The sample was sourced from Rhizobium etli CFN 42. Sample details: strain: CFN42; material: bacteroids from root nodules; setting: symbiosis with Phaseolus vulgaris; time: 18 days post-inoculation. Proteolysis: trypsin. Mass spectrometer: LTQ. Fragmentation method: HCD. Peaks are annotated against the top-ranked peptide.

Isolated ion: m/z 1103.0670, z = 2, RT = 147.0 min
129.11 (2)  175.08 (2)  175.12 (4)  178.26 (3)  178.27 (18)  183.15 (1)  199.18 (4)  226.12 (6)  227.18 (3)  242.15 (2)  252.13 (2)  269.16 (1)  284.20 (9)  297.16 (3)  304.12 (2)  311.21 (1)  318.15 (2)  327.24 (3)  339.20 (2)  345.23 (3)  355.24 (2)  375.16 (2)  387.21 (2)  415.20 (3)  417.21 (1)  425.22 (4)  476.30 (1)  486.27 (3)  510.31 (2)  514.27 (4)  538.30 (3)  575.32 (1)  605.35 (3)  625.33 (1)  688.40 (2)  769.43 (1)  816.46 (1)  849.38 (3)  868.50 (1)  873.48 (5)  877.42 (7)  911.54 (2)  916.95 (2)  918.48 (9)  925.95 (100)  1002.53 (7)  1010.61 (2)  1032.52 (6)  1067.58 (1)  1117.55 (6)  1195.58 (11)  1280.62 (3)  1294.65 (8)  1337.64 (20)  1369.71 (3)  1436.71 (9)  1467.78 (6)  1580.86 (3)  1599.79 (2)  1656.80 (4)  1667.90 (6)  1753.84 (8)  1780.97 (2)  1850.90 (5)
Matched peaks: 175.12 = y1, 199.18 = a2, 226.12 = int. GAP, 227.18 = b2, 242.15 = int. IGA, 252.13 = int. PPG, 284.20 = b3, 318.15 = int. PGY, 327.24 = a4, 339.20 = int. IGAP, 345.23 = y3, 355.24 = b4, 415.20 = int. PPGY, 417.21 = int. PGYV, 514.27 = int. PPGYV, 575.32 = y5, 688.40 = y6, 769.43 = b8, 816.46 = y8, 868.50 = b9, 873.48 = y9, 877.42 = y17²⁺, 916.95 = y18-H2O²⁺, 925.95 = y18²⁺, 1002.53 = y10, 1117.55 = y11, 1280.62 = y12, 1337.64 = y13, 1436.71 = y14, 1656.80 = y16, 1753.84 = y17, 1850.90 = y18
Candidate sequences:
#1 LIGAPPGYVGYDEGGALTEAVR: confident
Molecular formula: C99H153N25O32
Calculated monoisotopic mass: 2204.1113 Da
Error: +3.7 ppm
Share of listed intensity explained: 66%
Bond coverage: 16 of 21
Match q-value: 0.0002
Protein match: Chaperone protein ClpB (clpB, Q2K3T4)
Precursor neutral mass: 2204.119 Da